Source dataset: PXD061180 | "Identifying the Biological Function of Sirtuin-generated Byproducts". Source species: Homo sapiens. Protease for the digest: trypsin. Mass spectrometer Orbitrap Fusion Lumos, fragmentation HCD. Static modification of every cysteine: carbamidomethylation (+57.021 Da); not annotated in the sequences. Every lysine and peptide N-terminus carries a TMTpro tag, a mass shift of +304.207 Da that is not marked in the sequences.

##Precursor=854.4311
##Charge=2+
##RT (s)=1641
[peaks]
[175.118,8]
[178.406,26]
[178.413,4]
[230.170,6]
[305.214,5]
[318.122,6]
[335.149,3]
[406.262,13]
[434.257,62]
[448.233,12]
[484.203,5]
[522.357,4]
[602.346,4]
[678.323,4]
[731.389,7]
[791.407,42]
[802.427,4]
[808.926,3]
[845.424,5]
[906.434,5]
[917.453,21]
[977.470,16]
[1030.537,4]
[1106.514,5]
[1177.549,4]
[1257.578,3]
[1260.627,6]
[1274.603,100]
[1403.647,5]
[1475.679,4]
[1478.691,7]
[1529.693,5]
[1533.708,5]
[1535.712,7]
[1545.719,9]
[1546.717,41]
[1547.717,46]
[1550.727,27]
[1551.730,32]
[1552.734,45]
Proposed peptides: {"EPAEADITELCR": "high, 99%"}
PTMs: only the fixed ones
Calculated mass: 1706.8470 Da
Precursor mass error: +0.4 ppm
Matched intensity: 56%
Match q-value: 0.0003
Source protein: Biogenesis of lysosome-related organelles complex 1 subunit 2 (BLOC1S2, Q6QNY1)
Position in protein: 31-42
Measured neutral mass: 1706.848 Da
Stretches of unproven order: T8-E9
Annotation:
ion	m/z
y1	175.118
whole tag	305.214
y2-NH3	318.122
y2	335.149
a1	406.262
b1	434.257
y3	448.233
int PAEAD	484.203
b3	602.346
y5	678.323
b4	731.389
y6	791.407
b5	802.427
p-H2O++	845.424
y7	906.434
b6	917.453
y8	977.470
b7	1030.537
y9	1106.514
y10	1177.549
y11-NH3	1257.578
b9	1260.627
y11	1274.603